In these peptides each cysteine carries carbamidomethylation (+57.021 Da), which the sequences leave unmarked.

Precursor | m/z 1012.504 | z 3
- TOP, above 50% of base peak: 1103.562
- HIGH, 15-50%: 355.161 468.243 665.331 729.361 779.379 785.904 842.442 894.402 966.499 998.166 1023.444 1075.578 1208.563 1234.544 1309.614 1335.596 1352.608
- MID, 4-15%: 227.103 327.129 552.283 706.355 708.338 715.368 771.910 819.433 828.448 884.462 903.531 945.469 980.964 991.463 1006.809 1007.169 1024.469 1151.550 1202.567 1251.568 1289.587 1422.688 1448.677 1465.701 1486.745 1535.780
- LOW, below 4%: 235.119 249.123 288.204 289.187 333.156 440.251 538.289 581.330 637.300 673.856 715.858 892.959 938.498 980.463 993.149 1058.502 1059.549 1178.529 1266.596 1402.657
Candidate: TGIYRDLFHPEQLITGK[+43.0058]EDAANNYAR - strong
Calculated monoisotopic mass: 3034.4897 Da
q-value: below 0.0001
Protein match: Tubulin alpha chain (DPMN_058801, A0A9D4C2S2)
Protein's organism: Dreissena polymorpha
Measured neutral mass: 3034.490 Da
Residues the ladder does not order: T1-D6, P10-E11, G16-K17, N22-R26
Peak assignments:
y5 637.300
y6 708.338
y7 779.379
y8 894.402
y9 1023.444
y11 1251.568
y12 1352.608
y13 1465.701
b6 706.355
b7 819.433
b8 966.499
b9 1103.562
b9++ 552.283
b11++ 665.331
b12++ 729.361
b13++ 785.904
b14++ 842.442
b15++ 892.959
y11-NH3 1234.544
y12-NH3 1335.596
y13-NH3 1448.677
b15-NH3++ 884.462
b25-NH3++ 1422.688
internal-PE 227.103
internal-HP 235.119
internal-PEQ 355.161
internal-PEQL 468.243
internal-PEQLI 581.330

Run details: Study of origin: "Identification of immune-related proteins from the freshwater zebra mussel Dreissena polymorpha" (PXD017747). This sample is of Dreissena polymorpha origin. The sample was digested using trypsin. For these measurements the instrument was Q Exactive HF.